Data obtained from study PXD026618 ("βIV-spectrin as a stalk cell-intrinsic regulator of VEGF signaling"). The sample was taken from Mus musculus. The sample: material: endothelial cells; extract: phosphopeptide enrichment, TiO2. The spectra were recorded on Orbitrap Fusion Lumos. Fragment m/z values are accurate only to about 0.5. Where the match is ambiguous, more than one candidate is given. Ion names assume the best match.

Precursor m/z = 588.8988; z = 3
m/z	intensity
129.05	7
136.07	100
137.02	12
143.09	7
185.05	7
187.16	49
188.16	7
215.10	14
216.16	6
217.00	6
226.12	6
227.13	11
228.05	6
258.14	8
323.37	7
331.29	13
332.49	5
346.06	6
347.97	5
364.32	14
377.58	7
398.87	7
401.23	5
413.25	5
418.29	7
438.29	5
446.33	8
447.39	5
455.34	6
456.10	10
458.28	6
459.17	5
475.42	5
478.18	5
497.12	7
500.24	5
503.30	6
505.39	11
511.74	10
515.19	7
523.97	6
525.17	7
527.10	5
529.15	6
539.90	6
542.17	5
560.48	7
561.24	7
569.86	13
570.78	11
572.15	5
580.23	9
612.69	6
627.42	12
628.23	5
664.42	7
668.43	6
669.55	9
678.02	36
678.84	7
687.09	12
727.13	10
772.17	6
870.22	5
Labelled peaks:
331.29 y2 +RR
446.33 y3 +D
215.10 b2 +TL
515.19 y4-H3PO4
258.14 y4-H3PO4(2+)
364.32 y6-H3PO4(2+)
727.13 y12-H3PO4(2+)
187.16 a2
Match: TLTDEVNS(ph)PDS(ph)DRR
Conf.: 75%
Other candidates: TLT(ph)DEVNSPDS(ph)DRR - 15%
Protein match: SWI/SNF complex subunit SMARCC2 (Smarcc2, Q6PDG5) | Position in protein: 276-289 | Neutral mass: 1763.675 Da